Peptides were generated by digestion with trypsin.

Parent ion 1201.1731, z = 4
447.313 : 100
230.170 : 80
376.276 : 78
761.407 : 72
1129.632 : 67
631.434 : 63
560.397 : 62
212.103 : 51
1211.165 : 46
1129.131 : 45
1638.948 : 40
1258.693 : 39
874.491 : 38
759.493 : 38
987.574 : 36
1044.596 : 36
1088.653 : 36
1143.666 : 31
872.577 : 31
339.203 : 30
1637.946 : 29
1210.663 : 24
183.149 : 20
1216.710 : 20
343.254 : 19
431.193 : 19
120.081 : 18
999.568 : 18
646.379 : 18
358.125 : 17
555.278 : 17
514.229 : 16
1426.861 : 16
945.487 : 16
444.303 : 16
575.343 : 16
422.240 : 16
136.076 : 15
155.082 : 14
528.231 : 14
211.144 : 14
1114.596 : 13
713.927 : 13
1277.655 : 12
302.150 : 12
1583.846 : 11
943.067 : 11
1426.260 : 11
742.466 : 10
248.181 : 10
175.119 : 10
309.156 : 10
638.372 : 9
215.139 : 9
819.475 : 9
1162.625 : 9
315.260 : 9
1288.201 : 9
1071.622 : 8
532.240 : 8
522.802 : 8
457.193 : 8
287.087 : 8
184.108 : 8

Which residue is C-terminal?
It is lysine (K).

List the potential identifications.
1. (tmt)-LTMADLLGVNGVLK(tmt)QEDYPGFETLTPNPLQTDLQAIAK(tmt), 90%

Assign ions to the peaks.
120.081 immonium F
136.076 immonium Y
155.082 int(PG)
183.149 int(PL-CO)
184.108 int(PN-CO)
211.144 int(PL)
212.103 int(PN)
215.139 int(TL)
230.170 intact tag
302.150 int(PGF)
309.156 int(PNP)
315.260 a1
339.203 int(PLQ)
343.254 b1
376.276 y1
422.240 int(PNPL)
431.193 int(MADL)
444.303 b2
447.313 y2
532.240 int(PGFET)
555.278 int(PLQTD)
560.397 y3
575.343 b3
631.434 y4
646.379 b4
713.927 y11(2+)
742.466 y5-NH3
759.493 y5
761.407 b5
819.475 y13(2+)
872.577 y6
874.491 b6
987.574 b7
1044.596 b8
1071.622 y8-NH3
1088.653 y8
1143.666 b9
1216.710 y9
1258.693 b19(2+)
1637.946 y13
1638.948 y13+i

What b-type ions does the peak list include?
b1, b2, b3, b4, b5, b6, b7, b8, b9 and b19.

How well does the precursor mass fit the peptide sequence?
A theoretical m/z of 1201.1631 puts the error at +8.3 ppm.

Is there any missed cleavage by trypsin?
n = 1; after K14.